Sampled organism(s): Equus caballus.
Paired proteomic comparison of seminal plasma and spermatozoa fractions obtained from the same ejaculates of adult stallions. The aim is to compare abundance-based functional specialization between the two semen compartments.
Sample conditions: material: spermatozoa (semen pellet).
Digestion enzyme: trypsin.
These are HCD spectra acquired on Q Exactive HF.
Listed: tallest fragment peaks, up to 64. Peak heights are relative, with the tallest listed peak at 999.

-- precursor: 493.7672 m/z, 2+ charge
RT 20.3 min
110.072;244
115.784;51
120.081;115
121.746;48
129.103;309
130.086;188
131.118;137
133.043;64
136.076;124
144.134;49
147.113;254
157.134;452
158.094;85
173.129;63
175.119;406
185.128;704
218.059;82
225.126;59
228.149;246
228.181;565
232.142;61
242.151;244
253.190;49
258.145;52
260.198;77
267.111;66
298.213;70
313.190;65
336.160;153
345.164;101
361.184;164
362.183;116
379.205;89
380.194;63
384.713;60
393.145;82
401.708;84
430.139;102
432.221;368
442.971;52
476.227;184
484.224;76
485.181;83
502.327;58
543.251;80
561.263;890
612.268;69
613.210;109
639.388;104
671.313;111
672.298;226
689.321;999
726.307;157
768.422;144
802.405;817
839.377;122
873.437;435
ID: LALQEAGER
Confidence in the match: 0.99
Elemental formula: C41H71N13O15
Calculated mass: 985.5193 Da
Error: +0.6 ppm
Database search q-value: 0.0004
Species: Equus caballus
Measured neutral mass: 985.520 Da
Order taken from the database: G7-E8
Interpreted peaks: a2 (157.134); y1-17 (158.094); y1 (175.119); b2 (185.128); internal LQ (242.151); b3 (298.213); internal ALQ (313.190); y6-18^2 (336.160); y6^2 (345.164); y3 (361.184); y7^2 (401.708); y4 (432.221); y5-18 (543.251); y5 (561.263); y6-18 (671.313); y6-17 (672.298); y6 (689.321); y7 (802.405); y8 (873.437)